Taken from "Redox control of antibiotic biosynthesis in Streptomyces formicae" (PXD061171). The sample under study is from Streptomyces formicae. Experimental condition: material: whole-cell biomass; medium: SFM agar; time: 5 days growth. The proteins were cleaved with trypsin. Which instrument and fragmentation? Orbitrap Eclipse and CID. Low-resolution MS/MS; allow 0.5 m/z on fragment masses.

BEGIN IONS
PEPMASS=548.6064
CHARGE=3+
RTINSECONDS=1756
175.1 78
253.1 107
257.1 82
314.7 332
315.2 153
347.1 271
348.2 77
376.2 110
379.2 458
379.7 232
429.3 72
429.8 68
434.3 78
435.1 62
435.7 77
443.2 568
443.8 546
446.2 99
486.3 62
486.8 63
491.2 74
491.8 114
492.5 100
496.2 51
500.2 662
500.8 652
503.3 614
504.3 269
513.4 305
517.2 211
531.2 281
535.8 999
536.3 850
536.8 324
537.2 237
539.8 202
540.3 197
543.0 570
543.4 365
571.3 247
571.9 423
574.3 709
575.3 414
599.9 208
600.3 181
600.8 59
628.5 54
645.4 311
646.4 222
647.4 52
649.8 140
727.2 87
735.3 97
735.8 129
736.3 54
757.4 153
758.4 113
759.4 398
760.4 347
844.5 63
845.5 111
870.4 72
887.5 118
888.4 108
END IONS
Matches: {"(+304.21)-AHDEQNAAGVGDR": 0.99}
Chemical formula: C60[13C]7H107N21[15N]2O25; Theoretical neutral mass: 1642.7984 Da; Protein: Small ribosomal subunit protein uS17 (rpsQ, A0ABY3WGD2); Protein positions: 66-78; Stretches of unproven order: G11-D12
Interpreted peaks: 175.1 y(1) | 257.1 b(2) 2+ | 314.7 b(3) 2+ | 347.1 y(3) | 376.2 b(1) | 379.2 b(4) 2+ | 429.3 y(4)-NH3 | 443.2 b(5) 2+ | 446.2 y(4) | 486.3 y(5)-NH3 | 491.2 b(6)-H2O 2+ | 500.2 b(6) 2+ | 503.3 y(5) | 504.3 y(5) iso1 | 513.4 b(2) | 535.8 b(7) 2+ | 543.0 precursor-H2O 3+ | 571.3 b(8) 2+ | 574.3 y(6) | 599.9 b(9) 2+ | 645.4 y(7) | 649.8 b(10) 2+ | 735.8 b(12) 2+ | 757.4 b(4) | 759.4 y(8) | 870.4 y(9)-NH3 | 887.5 y(9)